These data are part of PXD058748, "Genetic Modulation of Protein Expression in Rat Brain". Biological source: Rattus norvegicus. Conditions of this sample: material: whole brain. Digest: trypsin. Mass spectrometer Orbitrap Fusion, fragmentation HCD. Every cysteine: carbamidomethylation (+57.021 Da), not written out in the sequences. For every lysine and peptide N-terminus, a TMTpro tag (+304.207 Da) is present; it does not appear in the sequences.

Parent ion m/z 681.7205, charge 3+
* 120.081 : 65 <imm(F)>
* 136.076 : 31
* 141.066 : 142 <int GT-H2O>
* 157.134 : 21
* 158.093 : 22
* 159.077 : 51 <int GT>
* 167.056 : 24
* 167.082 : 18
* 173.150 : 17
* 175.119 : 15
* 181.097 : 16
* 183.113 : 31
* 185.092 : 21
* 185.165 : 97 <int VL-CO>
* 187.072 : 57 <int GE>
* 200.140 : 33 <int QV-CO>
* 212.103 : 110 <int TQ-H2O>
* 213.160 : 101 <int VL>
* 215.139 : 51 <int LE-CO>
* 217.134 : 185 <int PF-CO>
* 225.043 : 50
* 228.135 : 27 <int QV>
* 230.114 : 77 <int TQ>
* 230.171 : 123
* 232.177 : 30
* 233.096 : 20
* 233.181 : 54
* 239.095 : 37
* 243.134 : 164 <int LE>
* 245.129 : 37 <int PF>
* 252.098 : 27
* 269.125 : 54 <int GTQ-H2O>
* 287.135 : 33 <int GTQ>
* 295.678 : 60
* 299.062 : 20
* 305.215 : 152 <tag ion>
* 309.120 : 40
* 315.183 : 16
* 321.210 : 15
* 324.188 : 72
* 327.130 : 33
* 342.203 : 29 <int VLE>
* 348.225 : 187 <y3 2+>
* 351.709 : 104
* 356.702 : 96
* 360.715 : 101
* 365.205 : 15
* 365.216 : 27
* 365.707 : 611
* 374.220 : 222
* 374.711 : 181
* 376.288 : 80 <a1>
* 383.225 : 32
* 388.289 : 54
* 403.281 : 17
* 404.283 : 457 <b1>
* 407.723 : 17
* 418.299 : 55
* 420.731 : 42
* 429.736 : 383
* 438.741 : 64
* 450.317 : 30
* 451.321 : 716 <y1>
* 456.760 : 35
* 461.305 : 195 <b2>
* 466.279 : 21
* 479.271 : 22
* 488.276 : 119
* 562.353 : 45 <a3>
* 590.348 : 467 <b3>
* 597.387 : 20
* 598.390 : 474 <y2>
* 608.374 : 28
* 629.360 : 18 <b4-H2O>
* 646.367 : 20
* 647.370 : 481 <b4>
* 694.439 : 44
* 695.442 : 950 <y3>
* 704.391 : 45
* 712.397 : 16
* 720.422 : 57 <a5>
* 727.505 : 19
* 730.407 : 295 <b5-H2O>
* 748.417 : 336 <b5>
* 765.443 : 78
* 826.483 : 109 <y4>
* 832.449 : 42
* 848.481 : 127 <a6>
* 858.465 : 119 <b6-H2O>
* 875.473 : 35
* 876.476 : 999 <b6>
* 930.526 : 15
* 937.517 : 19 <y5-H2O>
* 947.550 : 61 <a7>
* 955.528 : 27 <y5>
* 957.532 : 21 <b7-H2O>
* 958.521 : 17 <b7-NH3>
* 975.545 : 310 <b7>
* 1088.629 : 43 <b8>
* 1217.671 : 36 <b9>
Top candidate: VGEGTQVLEMPFK (prob. 0.99)
Chemical formula: C80[13C]14H153N17[15N]4O26S
Precursor mass error: +1.4 ppm
Explained intensity: 70%
Backbone bonds with an ion: 12 of 12
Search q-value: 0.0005
Measured neutral mass: 2042.140 Da